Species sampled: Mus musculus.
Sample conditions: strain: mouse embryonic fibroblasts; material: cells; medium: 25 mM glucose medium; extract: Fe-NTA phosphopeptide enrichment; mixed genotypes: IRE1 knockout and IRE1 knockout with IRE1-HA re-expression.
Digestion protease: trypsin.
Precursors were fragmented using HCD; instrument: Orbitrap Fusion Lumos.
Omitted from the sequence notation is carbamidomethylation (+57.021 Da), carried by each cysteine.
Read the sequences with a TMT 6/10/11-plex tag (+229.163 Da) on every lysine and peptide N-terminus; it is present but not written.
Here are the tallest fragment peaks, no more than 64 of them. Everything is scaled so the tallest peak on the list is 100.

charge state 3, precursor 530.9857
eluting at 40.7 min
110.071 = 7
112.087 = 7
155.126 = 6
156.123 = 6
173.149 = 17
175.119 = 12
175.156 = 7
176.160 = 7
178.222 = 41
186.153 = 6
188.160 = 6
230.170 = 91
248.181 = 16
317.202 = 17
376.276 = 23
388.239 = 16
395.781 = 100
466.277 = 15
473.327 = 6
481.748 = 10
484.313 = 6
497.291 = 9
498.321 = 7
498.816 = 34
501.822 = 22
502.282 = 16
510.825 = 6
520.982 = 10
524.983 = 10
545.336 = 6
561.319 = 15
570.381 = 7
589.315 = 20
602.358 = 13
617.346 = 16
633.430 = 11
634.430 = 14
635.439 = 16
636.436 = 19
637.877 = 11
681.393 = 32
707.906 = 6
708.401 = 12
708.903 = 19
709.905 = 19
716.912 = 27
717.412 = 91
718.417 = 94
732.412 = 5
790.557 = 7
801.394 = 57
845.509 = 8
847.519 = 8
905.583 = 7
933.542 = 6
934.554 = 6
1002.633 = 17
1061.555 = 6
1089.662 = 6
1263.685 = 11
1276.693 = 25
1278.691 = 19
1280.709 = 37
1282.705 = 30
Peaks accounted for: y1 +K at 376.276, y3 +GK at 790.557, y3++ at 395.781, y4 +D at 905.583, y5 +P at 1002.633, y5++ at 501.822, y6 +S at 1089.662, y6++ at 545.336, y7++ +N at 602.358, y8++ +A at 637.877, b1 +S at 317.202, b2 +A at 388.239, b3 +N at 502.282, b4 +S at 589.315, b6 +PD at 801.394, a4 at 561.319, parent-H2O+++ at 524.983, intact tag at 230.170
Peptide call: SANSPDGKK
How sure: firm
Other contenders: none
Modified residues: only the fixed ones; Molecular formula: C60[13C]12H122N15[15N]3O21; Calculated monoisotopic mass: 1589.9346 Da; Error: +0.4 ppm; Bond coverage: 7 of 8; Protein match: Elongation factor 2 (Eef2, P58252); Taxon: Mus musculus; Neutral mass: 1589.935 Da; Order not shown by the fragments: G7-K8